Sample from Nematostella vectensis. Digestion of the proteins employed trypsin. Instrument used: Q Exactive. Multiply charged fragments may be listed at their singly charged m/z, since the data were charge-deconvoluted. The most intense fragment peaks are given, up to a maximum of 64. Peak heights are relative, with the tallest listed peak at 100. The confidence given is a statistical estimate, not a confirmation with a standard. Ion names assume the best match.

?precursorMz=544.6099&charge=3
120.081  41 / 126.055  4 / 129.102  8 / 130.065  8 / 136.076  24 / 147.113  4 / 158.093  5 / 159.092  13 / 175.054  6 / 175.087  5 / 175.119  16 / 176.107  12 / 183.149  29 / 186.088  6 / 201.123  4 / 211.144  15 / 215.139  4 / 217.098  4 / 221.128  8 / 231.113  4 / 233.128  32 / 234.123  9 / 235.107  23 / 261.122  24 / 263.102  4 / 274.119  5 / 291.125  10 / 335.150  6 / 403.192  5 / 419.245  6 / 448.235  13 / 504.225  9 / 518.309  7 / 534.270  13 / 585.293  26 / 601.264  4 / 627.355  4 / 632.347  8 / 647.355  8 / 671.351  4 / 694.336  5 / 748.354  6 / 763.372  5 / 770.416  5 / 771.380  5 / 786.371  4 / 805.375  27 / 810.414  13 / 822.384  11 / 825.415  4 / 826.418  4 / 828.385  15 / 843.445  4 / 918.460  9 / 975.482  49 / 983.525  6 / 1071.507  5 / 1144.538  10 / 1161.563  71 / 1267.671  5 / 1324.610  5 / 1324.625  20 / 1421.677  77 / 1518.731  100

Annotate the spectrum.
Imm-Y = 136.076, y1-NH3 = 158.093, Imm-W = 159.092, y1 = 175.119, a2 = 183.149, b2 = 211.144, PY-CO internal = 233.128, PY internal = 261.122, y2 = 335.150, y6++ = 403.192, y3 = 448.235, PYWG internal = 504.225, y4 = 585.293, y5 = 748.354, y6 = 805.375, y7 = 918.460, y8 = 975.482, y9-NH3 = 1144.538, y9 = 1161.563, y10 = 1324.625, y11 = 1421.677, y12 = 1518.731

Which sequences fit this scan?
LPPYWGLGYHLC(+57.02)R [99%]

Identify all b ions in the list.
b2.

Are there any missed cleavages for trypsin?
Missed sites: 0.